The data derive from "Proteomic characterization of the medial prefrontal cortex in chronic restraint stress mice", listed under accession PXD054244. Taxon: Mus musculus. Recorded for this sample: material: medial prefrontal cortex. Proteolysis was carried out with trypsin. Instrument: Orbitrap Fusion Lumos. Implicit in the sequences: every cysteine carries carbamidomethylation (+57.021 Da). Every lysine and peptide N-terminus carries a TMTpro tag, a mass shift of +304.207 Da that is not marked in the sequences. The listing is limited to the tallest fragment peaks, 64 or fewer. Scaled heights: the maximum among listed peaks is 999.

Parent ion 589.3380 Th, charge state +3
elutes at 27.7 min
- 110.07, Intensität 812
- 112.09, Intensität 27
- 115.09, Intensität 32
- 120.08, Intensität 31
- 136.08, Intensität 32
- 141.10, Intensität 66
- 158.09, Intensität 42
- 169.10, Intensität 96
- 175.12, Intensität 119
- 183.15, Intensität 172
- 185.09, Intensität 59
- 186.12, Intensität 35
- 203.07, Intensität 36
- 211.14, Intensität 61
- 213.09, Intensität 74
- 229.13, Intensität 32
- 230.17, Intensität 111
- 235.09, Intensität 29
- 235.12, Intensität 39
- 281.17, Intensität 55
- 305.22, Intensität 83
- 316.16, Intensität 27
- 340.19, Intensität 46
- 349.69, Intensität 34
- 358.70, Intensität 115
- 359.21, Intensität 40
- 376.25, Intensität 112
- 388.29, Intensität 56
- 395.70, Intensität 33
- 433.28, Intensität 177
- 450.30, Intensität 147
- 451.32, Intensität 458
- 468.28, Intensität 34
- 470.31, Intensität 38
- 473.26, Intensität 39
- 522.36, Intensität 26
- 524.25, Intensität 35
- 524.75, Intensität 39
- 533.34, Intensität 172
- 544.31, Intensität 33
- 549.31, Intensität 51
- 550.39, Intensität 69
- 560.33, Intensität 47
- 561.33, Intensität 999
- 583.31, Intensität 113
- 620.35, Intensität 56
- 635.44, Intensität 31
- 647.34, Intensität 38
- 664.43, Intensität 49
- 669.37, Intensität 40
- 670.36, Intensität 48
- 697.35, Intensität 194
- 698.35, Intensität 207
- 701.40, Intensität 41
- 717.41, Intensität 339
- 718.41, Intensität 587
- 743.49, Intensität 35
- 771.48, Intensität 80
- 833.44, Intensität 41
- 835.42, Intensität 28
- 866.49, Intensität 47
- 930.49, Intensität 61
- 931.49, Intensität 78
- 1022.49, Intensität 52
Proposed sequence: AGQPLESDNVK 99%
PTMs: only the fixed ones | Elemental formula: C64[13C]14H130N16[15N]4O25 | Calculated mass: 1764.9867 Da | Precursor mass error: +3.1 ppm | Share of listed intensity explained: 33% | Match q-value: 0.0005 | Protein: TBC1 domain family member 24 (Tbc1d24, Q3UUG6) | Organism: Mus musculus | Stretches of unproven order: P4-L5, S7-D8
Labelled peaks: 305.22 -> tag ion; 340.19 -> internal PLE; 376.25 -> b1; 433.28 -> b2; 451.32 -> y1; 533.34 -> a3; 544.31 -> b3-NH3; 550.39 -> y2; 561.33 -> b3; 664.43 -> y3; 771.48 -> b5; 866.49 -> y5
Looks chimeric with: YDNHPDPAFGVAR, 3+, precursor 588.30. Ions: 175.12 -> y1; 549.31 -> y5; 583.31 -> b2; 620.35 -> y6; 697.35 -> b3; 717.41 -> y7